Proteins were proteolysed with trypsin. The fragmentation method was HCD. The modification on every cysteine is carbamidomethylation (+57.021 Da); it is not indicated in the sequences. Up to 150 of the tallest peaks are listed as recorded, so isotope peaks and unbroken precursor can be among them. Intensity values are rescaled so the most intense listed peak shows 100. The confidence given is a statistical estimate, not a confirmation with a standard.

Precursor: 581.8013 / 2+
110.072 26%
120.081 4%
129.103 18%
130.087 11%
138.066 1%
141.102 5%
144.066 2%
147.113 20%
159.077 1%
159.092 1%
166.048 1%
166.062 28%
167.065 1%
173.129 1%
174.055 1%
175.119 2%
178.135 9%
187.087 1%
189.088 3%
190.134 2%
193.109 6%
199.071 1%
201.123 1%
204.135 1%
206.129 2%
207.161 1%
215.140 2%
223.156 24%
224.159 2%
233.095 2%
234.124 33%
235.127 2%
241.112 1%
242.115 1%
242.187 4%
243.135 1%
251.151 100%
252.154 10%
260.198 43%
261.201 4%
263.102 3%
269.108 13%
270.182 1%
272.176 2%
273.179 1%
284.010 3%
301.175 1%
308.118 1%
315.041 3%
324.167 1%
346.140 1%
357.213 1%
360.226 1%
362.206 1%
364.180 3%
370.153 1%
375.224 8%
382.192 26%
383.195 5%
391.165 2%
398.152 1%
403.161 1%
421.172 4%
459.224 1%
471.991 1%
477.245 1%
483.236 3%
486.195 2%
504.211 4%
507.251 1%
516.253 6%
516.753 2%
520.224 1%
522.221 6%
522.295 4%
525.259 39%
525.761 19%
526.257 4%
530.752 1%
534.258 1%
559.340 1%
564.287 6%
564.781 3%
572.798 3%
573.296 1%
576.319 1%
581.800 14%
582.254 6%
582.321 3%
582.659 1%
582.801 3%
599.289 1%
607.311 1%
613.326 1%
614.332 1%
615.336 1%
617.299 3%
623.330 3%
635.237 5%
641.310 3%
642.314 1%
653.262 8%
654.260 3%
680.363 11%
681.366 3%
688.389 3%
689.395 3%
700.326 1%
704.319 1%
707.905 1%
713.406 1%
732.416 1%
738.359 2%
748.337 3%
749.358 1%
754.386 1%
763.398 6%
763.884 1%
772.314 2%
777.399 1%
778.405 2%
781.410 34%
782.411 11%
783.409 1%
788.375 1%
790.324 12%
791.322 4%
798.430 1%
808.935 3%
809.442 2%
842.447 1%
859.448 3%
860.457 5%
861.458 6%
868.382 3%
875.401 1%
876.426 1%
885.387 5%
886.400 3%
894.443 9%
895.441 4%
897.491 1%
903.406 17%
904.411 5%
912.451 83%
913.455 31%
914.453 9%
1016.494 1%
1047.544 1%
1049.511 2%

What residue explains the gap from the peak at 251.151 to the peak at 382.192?
Measured gap 131.041 versus residue mass 131.040: a match to methionine (M).

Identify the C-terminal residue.
K (lysine).

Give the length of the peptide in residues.
10 residues in total.

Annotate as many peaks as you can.
147.113 (y(1)), 260.198 (y(2)), 375.224 (y(3)), 522.295 (y(4)), 680.363 (y(6)), 781.410 (y(7)), 912.451 (y(8)), 1049.511 (y(9)), 525.259 (y(9)++), 251.151 (b(2)), 382.192 (b(3)), 483.236 (b(4)), 641.310 (b(6)), 788.375 (b(7)), 903.406 (b(8)), 1016.494 (b(9)), 129.103 (y(1)-H2O), 130.087 (y(1)-NH3), 242.187 (y(2)-H2O), 357.213 (y(3)-H2O), 763.398 (y(7)-H2O), 894.443 (y(8)-H2O), 516.253 (y(9)-H2O++), 364.180 (b(3)-H2O), 885.387 (b(8)-H2O), 223.156 (a(2)), 572.798 (precursor-H2O++), 581.800 (precursor++), 159.077 (int. TG), 233.095 (int. MT), 241.112 (int. HM-CO), 263.102 (int. FD), 269.108 (int. HM), 370.153 (int. HMT), 391.165 (int. MTGT), 421.172 (int. GTFD), 110.072 (Imm-H), 120.081 (Imm-F), 224.159 (a(2) M+1), 252.154 (b(2) M+1), 261.201 (y(2) M+1), 383.195 (b(3) M+1), 516.753 (y(9)-H2O++ M+1), 525.761 (y(9)++ M+1), 573.296 (precursor-H2O++ M+1), 642.314 (b(6) M+1), 681.366 (y(6) M+1), 782.411 (y(7) M+1), 783.409 (y(7) M+2), 895.441 (y(8)-H2O M+1), 904.411 (b(8) M+1), 913.455 (y(8) M+1), 914.453 (y(8) M+2)

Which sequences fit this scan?
LHMTGTFDLK
How sure: confident, 99%
Alternatives: nothing close

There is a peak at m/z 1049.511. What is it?
What appears at m/z 1049.511 is y(9), namely the last 9 residues (HMTGTFDLK), charge 1+.